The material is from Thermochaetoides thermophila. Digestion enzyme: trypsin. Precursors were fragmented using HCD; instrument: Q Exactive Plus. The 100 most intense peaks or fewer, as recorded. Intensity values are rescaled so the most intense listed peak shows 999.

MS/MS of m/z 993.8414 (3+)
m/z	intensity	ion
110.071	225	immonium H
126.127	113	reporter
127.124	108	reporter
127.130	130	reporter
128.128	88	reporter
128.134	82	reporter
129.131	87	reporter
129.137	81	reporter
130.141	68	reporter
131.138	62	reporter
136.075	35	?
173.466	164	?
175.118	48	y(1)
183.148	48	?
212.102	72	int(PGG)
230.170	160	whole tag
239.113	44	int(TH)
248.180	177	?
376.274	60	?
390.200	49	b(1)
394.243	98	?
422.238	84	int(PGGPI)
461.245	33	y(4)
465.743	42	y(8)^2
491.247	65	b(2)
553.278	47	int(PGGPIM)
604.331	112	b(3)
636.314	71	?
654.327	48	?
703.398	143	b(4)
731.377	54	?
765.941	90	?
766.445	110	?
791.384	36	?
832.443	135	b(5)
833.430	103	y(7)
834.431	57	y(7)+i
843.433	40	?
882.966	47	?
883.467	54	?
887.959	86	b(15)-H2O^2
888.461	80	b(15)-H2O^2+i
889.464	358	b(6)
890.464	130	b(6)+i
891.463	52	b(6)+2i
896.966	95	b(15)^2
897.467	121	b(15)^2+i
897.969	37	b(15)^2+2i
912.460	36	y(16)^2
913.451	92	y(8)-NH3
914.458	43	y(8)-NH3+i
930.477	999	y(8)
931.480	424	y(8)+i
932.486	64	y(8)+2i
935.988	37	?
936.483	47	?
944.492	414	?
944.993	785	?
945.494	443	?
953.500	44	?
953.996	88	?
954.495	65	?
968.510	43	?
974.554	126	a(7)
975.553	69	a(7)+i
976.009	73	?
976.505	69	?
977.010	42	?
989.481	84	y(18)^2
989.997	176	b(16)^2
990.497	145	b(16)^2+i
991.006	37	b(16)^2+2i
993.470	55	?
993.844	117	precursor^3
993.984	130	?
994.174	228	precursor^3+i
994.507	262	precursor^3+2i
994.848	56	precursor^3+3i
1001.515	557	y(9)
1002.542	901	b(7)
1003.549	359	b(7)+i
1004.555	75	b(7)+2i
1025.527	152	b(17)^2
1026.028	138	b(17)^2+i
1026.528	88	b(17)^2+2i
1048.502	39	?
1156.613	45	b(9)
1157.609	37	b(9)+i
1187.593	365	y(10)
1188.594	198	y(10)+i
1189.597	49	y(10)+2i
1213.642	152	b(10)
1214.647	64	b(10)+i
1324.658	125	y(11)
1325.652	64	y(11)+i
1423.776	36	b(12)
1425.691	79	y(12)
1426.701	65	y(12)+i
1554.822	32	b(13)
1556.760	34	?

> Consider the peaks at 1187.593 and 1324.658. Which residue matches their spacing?
The spacing of 137.065 matches histidine (H), whose residue mass is 137.059.

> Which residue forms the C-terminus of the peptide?
Residue: arginine (R).

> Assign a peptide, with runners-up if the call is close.
[+229.1629]-C[+57.0215]TIVEGLPGGPIMTHWAPPFQGTQR
Match probability: 99%

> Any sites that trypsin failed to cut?
Count: 0.